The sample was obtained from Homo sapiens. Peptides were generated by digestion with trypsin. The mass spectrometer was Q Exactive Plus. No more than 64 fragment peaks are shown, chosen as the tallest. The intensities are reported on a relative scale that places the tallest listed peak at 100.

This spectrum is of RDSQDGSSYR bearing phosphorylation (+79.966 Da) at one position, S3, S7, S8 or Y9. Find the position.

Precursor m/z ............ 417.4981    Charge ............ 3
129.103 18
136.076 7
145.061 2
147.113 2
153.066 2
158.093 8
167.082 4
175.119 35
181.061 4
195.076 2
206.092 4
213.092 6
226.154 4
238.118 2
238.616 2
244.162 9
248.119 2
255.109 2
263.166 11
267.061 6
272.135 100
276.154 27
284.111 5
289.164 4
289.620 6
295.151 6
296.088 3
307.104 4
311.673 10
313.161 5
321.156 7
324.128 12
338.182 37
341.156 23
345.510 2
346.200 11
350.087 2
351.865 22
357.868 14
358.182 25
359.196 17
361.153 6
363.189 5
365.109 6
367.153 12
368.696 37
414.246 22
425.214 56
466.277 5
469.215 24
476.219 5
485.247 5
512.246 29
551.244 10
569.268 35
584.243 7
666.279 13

The peptide is RDS(ph)QDGSSYR; the site is S3. A modification at S3 accounts for y_4 at 512.246 and y_5 at 569.268, whereas one at S7 does not. Placement on S3 fits y_3 at 425.214, y_4 at 512.246 and y_5 at 569.268; placement on S8 does not. It is S3, and not Y9, that fits y_2 at 338.182, y_3 at 425.214 and y_5 at 569.268.

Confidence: 99%
Peak assignments: b_2 (272.14), y_3 (425.21), y_2 (338.18), y_5 (569.27), y_1 (175.12), y_4 (512.25), b_4-H3PO4 (469.22), b_3-H3PO4 (341.16), y_6-H2O (666.28), y_1-NH3 (158.09), immonium Y (136.08), y_2-NH3 (321.16), b_5-H3PO4 (584.24), b_2-NH3 (255.11), int. GS (145.06)